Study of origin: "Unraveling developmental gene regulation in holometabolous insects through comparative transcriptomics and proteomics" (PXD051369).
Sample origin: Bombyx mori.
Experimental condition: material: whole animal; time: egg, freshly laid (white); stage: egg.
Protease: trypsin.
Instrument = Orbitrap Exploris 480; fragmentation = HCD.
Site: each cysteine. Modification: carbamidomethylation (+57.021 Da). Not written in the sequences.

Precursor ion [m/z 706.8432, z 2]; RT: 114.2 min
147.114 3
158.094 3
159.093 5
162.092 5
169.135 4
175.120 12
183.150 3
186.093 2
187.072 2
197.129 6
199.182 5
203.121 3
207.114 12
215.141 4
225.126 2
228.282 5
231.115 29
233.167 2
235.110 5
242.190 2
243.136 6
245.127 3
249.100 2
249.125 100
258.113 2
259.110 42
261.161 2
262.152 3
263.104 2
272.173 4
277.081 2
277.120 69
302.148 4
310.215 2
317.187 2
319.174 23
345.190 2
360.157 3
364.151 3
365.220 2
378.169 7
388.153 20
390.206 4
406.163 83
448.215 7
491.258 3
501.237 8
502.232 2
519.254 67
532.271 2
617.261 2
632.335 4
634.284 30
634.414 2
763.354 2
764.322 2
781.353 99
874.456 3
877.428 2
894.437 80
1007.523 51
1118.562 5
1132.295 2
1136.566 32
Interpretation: [Acetyl]-SFELLFDAEGSR, probability 90%
Modifications: acetylation on the N-terminus
Chemical formula: C63H93N15O22
Theoretical neutral mass: 1411.6620 Da
Matched intensity: 86%
Residues whose order the peaks leave open: S1-F2
Matched peaks: 175.12 [y1], 262.15 [y2], 319.17 [y3], 448.22 [y4], 634.28 [y6], 781.35 [y7], 1007.52 [y9], 1136.57 [y10], 277.12 [b2], 406.16 [b3], 519.25 [b4], 632.34 [b5], 894.44 [b7], 158.09 [y1-NH3], 245.13 [y2-NH3], 302.15 [y3-NH3], 502.23 [y5-NH3], 617.26 [y6-NH3], 764.32 [y7-NH3], 1118.56 [y10-H2O], 259.11 [b2-H2O], 388.15 [b3-H2O], 501.24 [b4-H2O], 249.13 [a2], 378.17 [a3], 187.07 [int. DA], 215.14 [int. EL-CO], 225.13 [int. EL-H2O], 233.17 [int. LF-CO], 235.11 [int. FD-CO], 243.14 [int. EL], 261.16 [int. LF], 263.10 [int. FD], 390.21 [int. FEL]